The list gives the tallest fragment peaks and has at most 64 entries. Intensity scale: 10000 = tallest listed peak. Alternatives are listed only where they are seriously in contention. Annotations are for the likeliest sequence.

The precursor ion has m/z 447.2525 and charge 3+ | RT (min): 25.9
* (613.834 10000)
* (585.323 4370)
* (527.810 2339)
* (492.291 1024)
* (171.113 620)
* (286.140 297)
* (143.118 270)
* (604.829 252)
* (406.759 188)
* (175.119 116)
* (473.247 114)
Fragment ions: 175.119: y1, 406.759: y7++, 492.291: y9++, 527.810: y10++, 585.323: y11++, 613.834: y12++, 171.113: b2, 286.140: b3, 604.829: y12-H2O++, 143.118: a2
Interpretation: LGDAGNPRSLAIR
Confidence in the match: firm, 99%
Could also be: -
Theoretical neutral mass: 1338.7368 Da
Matched intensity: 99%
Bond coverage: 6 of 12
Observed mass: 1338.736 Da
Order not fixed by the main ion series: G5-N6, P7-I12

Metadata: Experimental condition: run type: standard. Peptide fragmentation: HCD. Origin: chemical peptide synthesis.